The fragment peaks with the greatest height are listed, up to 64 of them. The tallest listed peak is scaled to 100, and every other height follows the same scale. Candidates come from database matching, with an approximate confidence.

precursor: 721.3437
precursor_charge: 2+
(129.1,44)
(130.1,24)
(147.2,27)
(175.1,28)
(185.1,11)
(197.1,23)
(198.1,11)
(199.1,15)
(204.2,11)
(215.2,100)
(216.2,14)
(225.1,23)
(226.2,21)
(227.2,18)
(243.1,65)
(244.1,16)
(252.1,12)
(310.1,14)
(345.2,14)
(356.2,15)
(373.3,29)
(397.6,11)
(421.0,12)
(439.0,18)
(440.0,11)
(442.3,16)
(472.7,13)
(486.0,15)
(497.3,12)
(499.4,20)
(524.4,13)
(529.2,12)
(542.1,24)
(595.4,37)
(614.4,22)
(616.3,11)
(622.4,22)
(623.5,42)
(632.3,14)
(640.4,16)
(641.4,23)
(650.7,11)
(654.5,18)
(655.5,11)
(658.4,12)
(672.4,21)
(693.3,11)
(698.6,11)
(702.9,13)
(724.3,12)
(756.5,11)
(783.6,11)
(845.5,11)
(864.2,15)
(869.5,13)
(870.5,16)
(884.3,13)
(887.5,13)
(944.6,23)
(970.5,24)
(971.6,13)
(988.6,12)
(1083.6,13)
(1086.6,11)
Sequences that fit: {"ELITTKDTS(+79.97)PEK": "80%", "ELITTKDT(+79.97)SPEK": "15%"}
Localization is not certain.
Protein match: Microtubule-associated protein 2 (Map2, P20357)
Residues: 1005-1016
Species: Mus musculus
Measured neutral mass: 1440.673 Da
Peaks accounted for (first sequence):
a2 215.2
b2 243.1
y1-H2O 129.1
y3 373.3
y1 147.2
b2-H2O 225.1
y5 641.4
prec-H3PO4(2+) 672.4
y4-H3PO4 442.3
b3 356.2
y7 884.3
y8-H3PO4 887.5
y6-H3PO4 658.4
y9-H3PO4 988.6
b7-H2O 783.6
y9 1086.6
y6 756.5

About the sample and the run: The sample under study is from Mus musculus. MS instrument: Orbitrap Fusion Lumos. Expect fragment mass errors of up to 0.5 m/z.